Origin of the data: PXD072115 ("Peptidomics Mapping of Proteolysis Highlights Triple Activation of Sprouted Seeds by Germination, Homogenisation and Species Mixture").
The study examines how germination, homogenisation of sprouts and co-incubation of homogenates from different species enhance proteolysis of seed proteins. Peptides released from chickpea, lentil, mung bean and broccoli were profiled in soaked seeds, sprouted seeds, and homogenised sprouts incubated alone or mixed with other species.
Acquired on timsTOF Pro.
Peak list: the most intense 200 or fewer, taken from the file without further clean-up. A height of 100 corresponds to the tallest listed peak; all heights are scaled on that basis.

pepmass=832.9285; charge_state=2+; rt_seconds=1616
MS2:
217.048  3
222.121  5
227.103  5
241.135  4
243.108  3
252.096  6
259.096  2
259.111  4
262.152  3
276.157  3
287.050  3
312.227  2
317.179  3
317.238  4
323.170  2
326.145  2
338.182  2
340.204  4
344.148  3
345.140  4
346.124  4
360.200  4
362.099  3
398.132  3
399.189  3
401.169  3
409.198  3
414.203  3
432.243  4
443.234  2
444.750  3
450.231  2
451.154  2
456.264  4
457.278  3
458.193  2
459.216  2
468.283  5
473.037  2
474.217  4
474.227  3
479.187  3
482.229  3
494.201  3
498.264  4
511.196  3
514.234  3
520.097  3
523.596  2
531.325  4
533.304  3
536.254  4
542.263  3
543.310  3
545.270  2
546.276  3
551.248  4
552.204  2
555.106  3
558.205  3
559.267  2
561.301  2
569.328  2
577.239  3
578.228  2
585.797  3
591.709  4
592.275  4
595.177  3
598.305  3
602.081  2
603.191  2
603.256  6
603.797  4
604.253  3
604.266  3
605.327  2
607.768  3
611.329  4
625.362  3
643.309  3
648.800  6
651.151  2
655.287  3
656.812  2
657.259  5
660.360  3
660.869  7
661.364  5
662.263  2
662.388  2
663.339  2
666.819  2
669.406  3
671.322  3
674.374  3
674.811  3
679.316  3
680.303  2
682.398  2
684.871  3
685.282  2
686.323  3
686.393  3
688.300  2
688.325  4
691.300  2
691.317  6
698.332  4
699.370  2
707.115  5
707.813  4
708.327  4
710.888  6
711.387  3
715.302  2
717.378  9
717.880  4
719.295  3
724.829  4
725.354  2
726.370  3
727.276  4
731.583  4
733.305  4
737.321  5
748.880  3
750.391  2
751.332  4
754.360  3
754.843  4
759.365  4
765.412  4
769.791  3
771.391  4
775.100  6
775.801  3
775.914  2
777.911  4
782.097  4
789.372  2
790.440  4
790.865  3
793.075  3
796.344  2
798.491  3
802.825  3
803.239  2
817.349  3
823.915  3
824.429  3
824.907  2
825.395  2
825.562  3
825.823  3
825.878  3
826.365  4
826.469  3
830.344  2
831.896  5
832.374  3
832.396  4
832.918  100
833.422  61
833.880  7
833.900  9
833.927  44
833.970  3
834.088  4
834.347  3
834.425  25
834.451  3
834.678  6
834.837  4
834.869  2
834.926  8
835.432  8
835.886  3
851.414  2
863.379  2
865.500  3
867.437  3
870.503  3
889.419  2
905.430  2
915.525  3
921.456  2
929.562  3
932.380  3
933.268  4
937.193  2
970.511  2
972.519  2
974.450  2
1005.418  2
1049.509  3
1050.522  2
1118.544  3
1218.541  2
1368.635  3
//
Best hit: DETKEFVVGEVDVAK
Confidence in the match: 0.35
Alternative assignments: -
Precursor neutral mass: 1663.842 Da
Labelled peaks: 432.24 (y4) | 660.36 (y6) | 717.38 (y7) | 915.53 (y9) | 710.89 (y13^2) | 346.12 (b3) | 474.22 (b4) | 603.26 (b5) | 674.81 (b12^2) | 699.37 (y7-H2O) | 733.31 (b6-NH3) | 823.92 (parent-H2O^2) | 832.92 (parent^2) | 711.39 (y13^2 M+1) | 833.42 (parent^2 M+1) | 833.93 (parent^2 M+2)